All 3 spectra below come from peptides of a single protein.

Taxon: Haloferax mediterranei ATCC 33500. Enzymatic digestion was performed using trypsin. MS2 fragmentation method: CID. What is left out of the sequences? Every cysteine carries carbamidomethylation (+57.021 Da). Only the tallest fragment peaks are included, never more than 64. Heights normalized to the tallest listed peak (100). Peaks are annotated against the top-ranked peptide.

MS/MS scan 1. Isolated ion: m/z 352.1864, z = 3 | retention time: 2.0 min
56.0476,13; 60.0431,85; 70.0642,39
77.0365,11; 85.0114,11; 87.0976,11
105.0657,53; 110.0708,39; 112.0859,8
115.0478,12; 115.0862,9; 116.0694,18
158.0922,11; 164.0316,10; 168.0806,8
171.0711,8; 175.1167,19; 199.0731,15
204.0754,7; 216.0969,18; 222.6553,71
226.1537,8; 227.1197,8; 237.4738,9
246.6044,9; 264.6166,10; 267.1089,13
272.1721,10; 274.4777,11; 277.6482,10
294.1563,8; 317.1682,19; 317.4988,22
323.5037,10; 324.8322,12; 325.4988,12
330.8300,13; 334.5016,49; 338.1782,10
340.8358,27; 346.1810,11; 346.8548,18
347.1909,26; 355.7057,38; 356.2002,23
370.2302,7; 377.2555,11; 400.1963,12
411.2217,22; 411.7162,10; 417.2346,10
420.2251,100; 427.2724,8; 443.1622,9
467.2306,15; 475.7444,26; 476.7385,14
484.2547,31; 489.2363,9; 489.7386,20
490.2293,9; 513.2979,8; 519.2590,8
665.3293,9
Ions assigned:
175.1167  y1
222.6553  y3++
355.7057  y5++
237.4738  y5+++
420.2251  y6++
484.2547  y7++
216.0969  b2
158.0922  y1-NH3
427.2724  y3-NH3
347.1909  y5-NH3++
411.2217  y6-H2O++
411.7162  y6-NH3++
475.7444  y7-NH3++
199.0731  b2-NH3
346.1810  precursor-H2O+++
60.0431  imm S
110.0708  imm H
112.0859  imm R-NH3
Peptide: SQEHEIRR
Posterior probability: 99%

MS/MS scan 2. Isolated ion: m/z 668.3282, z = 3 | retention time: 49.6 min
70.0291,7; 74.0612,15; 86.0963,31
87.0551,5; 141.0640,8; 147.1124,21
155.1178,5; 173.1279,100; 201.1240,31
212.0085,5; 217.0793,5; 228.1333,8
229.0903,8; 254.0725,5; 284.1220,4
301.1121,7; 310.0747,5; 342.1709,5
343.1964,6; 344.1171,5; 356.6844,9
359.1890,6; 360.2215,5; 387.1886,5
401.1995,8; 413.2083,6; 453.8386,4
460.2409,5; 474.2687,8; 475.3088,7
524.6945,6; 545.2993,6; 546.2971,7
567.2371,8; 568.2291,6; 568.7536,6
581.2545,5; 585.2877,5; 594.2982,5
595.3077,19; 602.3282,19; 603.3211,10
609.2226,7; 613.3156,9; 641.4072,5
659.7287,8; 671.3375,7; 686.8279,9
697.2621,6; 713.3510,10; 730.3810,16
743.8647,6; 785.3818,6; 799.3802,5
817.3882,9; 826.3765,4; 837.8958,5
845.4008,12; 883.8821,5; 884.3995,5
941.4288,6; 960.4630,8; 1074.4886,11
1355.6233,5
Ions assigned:
147.1124  y1
74.0612  y1++
360.2215  y3
474.2687  y4
545.2993  y5
602.3282  y6
730.3810  y7
845.4008  y8
686.8279  y13++
201.1240  b2
817.3882  b8
343.1964  y3-NH3
585.2877  y6-NH3
713.3510  y7-NH3
941.4288  y9-H2O
1355.6233  y13-NH3
785.3818  y15-NH3++
613.3156  b6-H2O
799.3802  b8-H2O
173.1279  a2
217.0793  internal-ES
228.1333  internal-LN
229.0903  internal-NN
301.1121  internal-DQG
344.1171  internal-NND
359.1890  internal-STLG
401.1995  internal-TLGE
86.0963  imm L/I
87.0551  imm N
Peptide: TVESTLGELNNDQGANNVK
Posterior probability: 99%

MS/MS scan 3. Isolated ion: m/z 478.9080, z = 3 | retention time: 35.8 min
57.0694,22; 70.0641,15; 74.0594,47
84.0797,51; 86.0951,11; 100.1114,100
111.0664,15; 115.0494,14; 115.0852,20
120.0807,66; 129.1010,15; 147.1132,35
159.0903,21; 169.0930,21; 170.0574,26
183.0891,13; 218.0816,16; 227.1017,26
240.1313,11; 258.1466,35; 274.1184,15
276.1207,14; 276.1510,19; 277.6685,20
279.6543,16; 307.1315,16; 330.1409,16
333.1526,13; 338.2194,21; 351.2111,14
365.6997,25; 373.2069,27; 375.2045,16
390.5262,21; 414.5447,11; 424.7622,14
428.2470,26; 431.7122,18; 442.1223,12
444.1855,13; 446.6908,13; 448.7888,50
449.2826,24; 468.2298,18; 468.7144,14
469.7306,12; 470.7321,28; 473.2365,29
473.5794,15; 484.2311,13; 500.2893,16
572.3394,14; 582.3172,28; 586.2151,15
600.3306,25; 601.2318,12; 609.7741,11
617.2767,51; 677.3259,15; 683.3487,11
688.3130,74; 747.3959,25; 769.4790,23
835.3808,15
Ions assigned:
147.1132  y1
74.0594  y1++
276.1510  y2
373.2069  y3
617.2767  y5
688.3130  y6
835.3808  y7
468.7144  y8++
258.1466  b2
428.2470  b4
600.3306  b6
747.3959  b7
129.1010  y1-H2O
484.2311  y4-H2O
240.1313  b2-H2O
582.3172  b6-H2O
572.3394  a6
473.2365  precursor-NH3+++
70.0641  imm P
84.0797  imm K-NH3
86.0951  imm L/I
120.0807  imm F
Peptide: KELGATFADEPEK
Posterior probability: 99%

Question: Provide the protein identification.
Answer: Small ribosomal subunit protein eS1 (rps3AR, I3R3R3).

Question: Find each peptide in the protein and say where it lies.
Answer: KELGATFADEPEK (27-39), TVESTLGELNNDQGANNVK (44-62), SQEHEIRR (129-136).

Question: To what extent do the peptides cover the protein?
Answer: Coverage 18% (40/218 residues).